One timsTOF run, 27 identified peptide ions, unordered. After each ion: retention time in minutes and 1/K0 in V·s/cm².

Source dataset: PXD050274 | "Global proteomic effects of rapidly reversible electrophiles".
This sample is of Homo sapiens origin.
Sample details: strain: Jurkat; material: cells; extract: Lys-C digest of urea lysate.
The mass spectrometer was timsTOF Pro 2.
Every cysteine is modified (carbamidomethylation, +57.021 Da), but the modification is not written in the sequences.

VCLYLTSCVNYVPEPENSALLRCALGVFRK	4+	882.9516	46.1	1.054
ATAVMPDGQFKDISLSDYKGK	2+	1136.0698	31.3	1.253
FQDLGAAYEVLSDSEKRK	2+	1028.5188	33.5	1.254
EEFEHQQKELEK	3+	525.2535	17.0	0.761
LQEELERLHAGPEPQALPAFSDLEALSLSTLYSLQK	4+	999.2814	53.2	1.140
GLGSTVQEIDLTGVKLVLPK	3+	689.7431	42.9	0.973
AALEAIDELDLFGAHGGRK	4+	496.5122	38.2	0.767
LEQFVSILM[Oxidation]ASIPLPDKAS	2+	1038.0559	49.4	1.197
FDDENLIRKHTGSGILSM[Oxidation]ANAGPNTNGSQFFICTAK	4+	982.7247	43.2	0.936
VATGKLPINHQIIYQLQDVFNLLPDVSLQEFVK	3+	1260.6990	55.6	1.141
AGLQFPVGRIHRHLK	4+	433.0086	23.3	0.741
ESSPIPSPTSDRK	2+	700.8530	19.8	0.929
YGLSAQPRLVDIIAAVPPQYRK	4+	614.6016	39.1	0.912
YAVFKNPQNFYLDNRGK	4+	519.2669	29.6	0.820
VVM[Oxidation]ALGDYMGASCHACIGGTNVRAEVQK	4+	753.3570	30.0	0.988
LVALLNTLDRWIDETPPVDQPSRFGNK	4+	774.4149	46.5	0.978
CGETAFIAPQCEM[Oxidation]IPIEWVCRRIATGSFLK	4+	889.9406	45.5	1.027
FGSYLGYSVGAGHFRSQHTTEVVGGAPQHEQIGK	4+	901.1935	27.8	1.079
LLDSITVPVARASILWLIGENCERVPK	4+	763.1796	49.8	1.010
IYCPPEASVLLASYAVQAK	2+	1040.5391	43.1	1.221
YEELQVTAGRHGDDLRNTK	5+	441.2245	21.2	0.746
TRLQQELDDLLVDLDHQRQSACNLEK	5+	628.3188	43.2	0.844
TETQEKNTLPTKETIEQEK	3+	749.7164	20.3	0.918
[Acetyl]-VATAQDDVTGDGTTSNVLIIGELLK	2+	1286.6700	54.2	1.267
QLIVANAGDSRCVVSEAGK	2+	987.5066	26.3	1.183
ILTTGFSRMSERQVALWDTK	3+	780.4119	34.0	0.987
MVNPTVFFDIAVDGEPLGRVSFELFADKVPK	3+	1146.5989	55.1	1.151